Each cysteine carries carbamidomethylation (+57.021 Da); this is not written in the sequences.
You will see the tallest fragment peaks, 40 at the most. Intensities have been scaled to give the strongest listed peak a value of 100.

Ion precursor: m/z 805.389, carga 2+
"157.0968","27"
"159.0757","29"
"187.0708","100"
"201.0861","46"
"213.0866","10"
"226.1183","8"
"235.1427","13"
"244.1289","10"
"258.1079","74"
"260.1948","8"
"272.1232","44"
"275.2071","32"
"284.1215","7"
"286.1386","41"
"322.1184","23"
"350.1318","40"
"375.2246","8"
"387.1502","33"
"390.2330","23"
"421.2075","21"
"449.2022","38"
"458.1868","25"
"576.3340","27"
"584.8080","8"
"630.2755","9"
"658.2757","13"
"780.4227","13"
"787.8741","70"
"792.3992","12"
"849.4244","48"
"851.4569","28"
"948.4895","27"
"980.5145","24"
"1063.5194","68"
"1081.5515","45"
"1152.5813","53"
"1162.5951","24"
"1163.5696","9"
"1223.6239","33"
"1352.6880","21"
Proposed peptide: DAAEAATEAGFSVDKK 99%
Modifications: none; Cleavages seen: 11 of 15; Observed mass: 1608.763 Da
Matched peaks: 187.0708 [b2], 258.1079 [b3], 1152.5813 [y11], 201.0861 [int(AE)], 1081.5515 [y10], 272.1232 [int(AAE)], 449.2022 [int(FSVD)], 387.1502 [b4], 1223.6239 [y12], 275.2071 [y2], 159.0757 [a2], 851.4569 [y8], 576.3340 [y5], 458.1868 [b5], 390.2330 [y3], 780.4227 [y7], 244.1289 [int(DK)], 630.2755 [b7]

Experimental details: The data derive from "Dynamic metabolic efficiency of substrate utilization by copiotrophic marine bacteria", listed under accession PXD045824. The study covers Alteromonas macleodii and Ruegeria pomeroyi DSS-3. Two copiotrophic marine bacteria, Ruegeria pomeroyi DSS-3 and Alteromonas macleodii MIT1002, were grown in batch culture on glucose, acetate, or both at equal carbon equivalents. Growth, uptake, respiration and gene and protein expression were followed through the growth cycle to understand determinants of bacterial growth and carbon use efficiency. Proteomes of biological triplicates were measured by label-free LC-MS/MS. Conditions of this sample: strain: DSS-3; material: cells; medium: acetate. Enzymatic digestion was performed using trypsin. The mass spectrometer was Orbitrap Fusion.